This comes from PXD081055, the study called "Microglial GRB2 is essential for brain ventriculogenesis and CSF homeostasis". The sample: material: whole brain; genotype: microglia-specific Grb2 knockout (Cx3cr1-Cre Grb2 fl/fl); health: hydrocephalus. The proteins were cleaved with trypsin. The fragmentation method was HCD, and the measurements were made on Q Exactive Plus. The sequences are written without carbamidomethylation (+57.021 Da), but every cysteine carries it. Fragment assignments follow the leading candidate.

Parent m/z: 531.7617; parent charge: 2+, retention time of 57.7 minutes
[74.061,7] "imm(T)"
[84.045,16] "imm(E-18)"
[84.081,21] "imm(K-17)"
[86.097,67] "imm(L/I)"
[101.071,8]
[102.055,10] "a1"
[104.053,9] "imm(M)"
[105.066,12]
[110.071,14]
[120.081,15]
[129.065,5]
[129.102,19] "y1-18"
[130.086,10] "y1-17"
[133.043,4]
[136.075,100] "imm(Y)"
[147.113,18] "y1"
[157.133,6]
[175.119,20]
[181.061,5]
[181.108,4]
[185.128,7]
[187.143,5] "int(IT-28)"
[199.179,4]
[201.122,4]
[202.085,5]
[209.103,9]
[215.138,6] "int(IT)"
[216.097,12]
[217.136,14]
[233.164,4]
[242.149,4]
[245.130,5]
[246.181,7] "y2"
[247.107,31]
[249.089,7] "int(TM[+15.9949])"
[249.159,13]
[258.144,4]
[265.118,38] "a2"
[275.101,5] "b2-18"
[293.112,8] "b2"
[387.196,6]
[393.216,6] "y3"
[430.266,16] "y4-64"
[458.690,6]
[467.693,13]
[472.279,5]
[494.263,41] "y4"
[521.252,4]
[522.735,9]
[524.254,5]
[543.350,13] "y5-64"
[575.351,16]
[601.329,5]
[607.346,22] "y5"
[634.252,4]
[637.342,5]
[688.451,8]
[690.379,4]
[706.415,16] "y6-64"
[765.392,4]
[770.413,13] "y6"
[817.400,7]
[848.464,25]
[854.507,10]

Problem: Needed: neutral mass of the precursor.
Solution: Evaluating 2 × (m/z − 1.00728) gives 1061.509 Da.

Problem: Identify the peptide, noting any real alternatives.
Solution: EYYITM[+15.9949]VK
Confidence: near certain, 99%

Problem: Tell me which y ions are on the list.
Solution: y1, y2, y3, y4, y5 and y6.

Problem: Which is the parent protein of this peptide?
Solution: Inactive dipeptidyl peptidase 10 (Dpp10, Q6NXK7), residues 319 to 326 (other genes whose proteins hold it: 1).